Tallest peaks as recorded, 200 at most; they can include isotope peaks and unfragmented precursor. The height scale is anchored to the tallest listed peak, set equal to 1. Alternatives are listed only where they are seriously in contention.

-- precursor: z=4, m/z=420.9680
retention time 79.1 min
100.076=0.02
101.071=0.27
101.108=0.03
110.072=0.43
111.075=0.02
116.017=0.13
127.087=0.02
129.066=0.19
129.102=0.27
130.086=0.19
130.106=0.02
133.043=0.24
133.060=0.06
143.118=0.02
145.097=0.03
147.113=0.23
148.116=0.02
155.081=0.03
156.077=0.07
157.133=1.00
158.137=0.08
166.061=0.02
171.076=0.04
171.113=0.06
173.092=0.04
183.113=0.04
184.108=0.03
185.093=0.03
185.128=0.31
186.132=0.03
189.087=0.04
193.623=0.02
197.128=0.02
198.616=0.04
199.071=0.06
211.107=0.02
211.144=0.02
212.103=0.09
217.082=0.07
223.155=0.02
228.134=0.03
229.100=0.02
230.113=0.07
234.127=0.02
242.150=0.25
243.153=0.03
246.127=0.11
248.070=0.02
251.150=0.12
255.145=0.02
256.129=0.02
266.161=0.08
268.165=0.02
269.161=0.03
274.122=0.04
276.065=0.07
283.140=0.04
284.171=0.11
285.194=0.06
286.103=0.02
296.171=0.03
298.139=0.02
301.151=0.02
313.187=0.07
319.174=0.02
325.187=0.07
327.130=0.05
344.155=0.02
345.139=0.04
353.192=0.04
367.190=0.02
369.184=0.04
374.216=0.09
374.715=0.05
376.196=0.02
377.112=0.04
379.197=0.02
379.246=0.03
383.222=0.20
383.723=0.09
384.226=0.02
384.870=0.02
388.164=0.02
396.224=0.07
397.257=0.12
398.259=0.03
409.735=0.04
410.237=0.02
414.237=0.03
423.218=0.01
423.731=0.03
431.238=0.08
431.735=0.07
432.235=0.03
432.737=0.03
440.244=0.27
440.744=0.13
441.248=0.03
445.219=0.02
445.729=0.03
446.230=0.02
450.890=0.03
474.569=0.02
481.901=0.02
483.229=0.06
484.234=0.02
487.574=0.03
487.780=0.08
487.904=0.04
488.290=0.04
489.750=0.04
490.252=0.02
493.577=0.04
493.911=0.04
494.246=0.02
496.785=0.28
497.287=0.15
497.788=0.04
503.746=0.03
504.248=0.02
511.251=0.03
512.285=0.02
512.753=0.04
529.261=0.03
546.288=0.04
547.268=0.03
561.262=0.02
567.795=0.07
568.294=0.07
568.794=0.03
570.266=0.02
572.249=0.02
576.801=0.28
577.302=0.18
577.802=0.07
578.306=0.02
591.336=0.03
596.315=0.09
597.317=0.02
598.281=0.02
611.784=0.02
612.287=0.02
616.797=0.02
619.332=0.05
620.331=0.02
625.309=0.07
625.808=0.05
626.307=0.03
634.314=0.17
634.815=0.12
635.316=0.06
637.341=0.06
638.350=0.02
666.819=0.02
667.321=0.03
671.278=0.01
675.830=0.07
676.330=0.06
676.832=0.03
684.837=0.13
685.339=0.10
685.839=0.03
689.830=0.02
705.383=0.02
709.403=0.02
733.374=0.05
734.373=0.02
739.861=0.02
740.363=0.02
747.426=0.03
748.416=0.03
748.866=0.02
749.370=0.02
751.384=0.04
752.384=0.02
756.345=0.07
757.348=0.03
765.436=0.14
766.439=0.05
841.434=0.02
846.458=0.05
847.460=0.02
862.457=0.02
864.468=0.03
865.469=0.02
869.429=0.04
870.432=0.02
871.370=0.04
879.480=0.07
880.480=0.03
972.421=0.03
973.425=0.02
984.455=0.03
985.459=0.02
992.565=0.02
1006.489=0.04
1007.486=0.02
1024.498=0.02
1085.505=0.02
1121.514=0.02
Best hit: ALGATDC(cam)LNPRDLHK - very high, 99%
Mods: carbamidomethylation on C7
Chemical formula: C70H117N23O23S
Error: +0.9 ppm
Observed mass: 1679.843 Da
Order not shown by the fragments: A1-L2, P10-R11
Assignments: y1 = 147.113, y2 = 284.171, y3 = 397.257, y4 = 512.285, y6 = 765.436, y6 2+ = 383.222, y7 = 879.480, y7 2+ = 440.244, y8 = 992.565, y8 2+ = 496.785, y9 2+ = 576.801, y9 3+ = 384.870, y10 2+ = 634.314, y11 2+ = 684.837, y13 2+ = 748.866, b2 = 185.128, b3 = 242.150, b4 = 313.187, b5 = 414.237, b6 = 529.261, y1-H2O = 129.102, y1-NH3 = 130.086, y2-H2O = 266.161, y3-H2O = 379.246, y6-H2O = 747.426, y6-NH3 = 748.416, y6-H2O 2+ = 374.216, y7-NH3 = 862.457, y7-H2O 2+ = 431.238, y8-H2O 2+ = 487.780, y9-H2O 2+ = 567.795, y10-H2O 2+ = 625.309, y11-H2O 2+ = 675.830, y13-H2O 2+ = 739.861, b5-H2O = 396.224, b6-H2O = 511.251, b7-H2O = 671.278, a2 = 157.133, a4 = 285.194, internal GA-CO = 101.071, internal GA = 129.066, internal LG-CO = 143.118, internal AT-CO = 145.097, internal AT-H2O = 155.081, internal LG = 171.113, internal AT = 173.092, internal NP-CO = 184.108, internal TD-CO = 189.087, internal TD-H2O = 199.071, internal NP = 212.103, internal TD = 217.082, internal LH-CO = 223.155, internal LN = 228.134, internal GAT = 230.113, internal C(cam)L-CO = 246.127, internal DC(cam)-CO = 248.070, internal LH = 251.150, internal C(cam)L = 274.122, internal DC(cam) = 276.065, internal LNP = 325.187, internal GATD = 345.139, internal TDC(cam) = 377.112, internal C(cam)LN = 388.164, internal NPRD = 483.229, internal PRDLH = 619.332, imm(K) = 101.108, imm(H) = 110.072, imm(C(cam)) = 133.043, imm(H) M+1 = 111.075, y1-H2O M+1 = 130.106, y1 M+1 = 148.116, a2 M+1 = 158.137, b2 M+1 = 186.132, b3 M+1 = 243.153, y6-H2O 2+ M+1 = 374.715, y6 2+ M+1 = 383.723, y6 2+ M+2 = 384.226, y3 M+1 = 398.259, y7 2+ M+1 = 440.744, y7 2+ M+2 = 441.248, internal NPRD M+1 = 484.234, y8 2+ M+1 = 497.287, y8 2+ M+2 = 497.788, y9-H2O 2+ M+1 = 568.294, y9-H2O 2+ M+2 = 568.794, y9 2+ M+1 = 577.302, y9 2+ M+2 = 577.802, y9 2+ M+3 = 578.306, internal PRDLH M+1 = 620.331, y10-H2O 2+ M+1 = 625.808, y10-H2O 2+ M+2 = 626.307, y10 2+ M+1 = 634.815, y10 2+ M+2 = 635.316, y11-H2O 2+ M+1 = 676.330, y11-H2O 2+ M+2 = 676.832, y11 2+ M+1 = 685.339, y11 2+ M+2 = 685.839, y13-H2O 2+ M+1 = 740.363, y13 2+ M+1 = 749.370, y6 M+1 = 766.439, y7 M+1 = 880.480

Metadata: The sample was prepared from Homo sapiens. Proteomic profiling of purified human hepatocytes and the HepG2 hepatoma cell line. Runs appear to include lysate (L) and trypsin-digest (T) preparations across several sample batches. Conditions of this sample: method: Q Exactive, LC-MS/MS. Peptides were generated by digestion with trypsin. Tandem mass spectra were obtained by HCD.